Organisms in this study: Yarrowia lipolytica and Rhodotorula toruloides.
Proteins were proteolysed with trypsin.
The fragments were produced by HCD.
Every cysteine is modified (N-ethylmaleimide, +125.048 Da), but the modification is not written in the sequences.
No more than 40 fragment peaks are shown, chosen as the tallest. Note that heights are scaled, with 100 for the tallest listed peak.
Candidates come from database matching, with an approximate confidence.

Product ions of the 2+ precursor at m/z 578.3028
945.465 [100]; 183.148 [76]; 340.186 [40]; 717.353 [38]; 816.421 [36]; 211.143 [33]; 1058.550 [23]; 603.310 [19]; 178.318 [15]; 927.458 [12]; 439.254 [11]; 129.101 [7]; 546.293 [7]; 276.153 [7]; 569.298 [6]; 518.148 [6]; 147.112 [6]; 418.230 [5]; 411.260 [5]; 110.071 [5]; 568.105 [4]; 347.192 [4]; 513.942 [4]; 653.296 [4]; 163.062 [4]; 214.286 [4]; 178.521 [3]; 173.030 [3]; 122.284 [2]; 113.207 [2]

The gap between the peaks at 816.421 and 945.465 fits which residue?
Measured gap 129.044 versus residue mass 129.043: a match to glutamate (E).

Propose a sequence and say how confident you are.
PIEVNGGAAAEK
Reliability: firm

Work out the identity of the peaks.
129.101 → y1-18
147.112 → y1
183.148 → a2
211.143 → b2
276.153 → y2
340.186 → b3
347.192 → y3
411.260 → a4
418.230 → y4
439.254 → b4
546.293 → y6
569.298 → precursor-18^2
603.310 → y7
717.353 → y8
816.421 → y9
927.458 → y10-18
945.465 → y10
1058.550 → y11

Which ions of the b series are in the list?
b2, b3 and b4.

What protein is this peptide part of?
Thioredoxin reductase (AAT19DRAFT_9688, A0A2T0A2V4, Rhodotorula toruloides), residues 73 to 84 (not unique: other genes encoding it, 2).